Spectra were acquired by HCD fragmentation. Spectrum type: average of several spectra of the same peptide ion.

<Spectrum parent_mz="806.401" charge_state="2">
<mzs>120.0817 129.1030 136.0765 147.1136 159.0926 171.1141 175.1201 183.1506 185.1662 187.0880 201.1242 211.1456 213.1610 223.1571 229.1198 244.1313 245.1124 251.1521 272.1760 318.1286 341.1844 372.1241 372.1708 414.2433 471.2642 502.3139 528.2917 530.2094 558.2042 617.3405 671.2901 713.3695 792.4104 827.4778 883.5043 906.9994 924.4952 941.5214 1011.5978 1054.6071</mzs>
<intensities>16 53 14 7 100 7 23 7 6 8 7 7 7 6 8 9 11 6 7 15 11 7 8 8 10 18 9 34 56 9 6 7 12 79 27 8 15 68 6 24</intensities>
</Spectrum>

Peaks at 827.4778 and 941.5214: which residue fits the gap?
Gap 114.0436: asparagine (N), residue mass 114.0429.

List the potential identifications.
Q[Gln->pyro-Glu]EMWINPLDAQKR
Probability correct: 0.99

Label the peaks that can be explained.
y1 = 175.1201, y4 = 502.3139, y5 = 617.3405, y7 = 827.4778, y7^2 = 414.2433, y8 = 941.5214, y8^2 = 471.2642, y9 = 1054.6071, b3 = 372.1241, b4 = 558.2042, b5 = 671.2901, y8-17 = 924.4952, a4 = 530.2094, PL-28 internal = 183.1506, LD-28 internal = 201.1242, PL internal = 211.1456, LD internal = 229.1198, MW internal = 318.1286, immonium W = 159.0926

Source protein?
Dimethyl sulfoxide reductase DmsA (dmsA, P18775), residues 722 to 734.

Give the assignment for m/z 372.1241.
m/z: 372.1241 | Ion: b3 | Description: the first 3 residues (QEM), charge 1+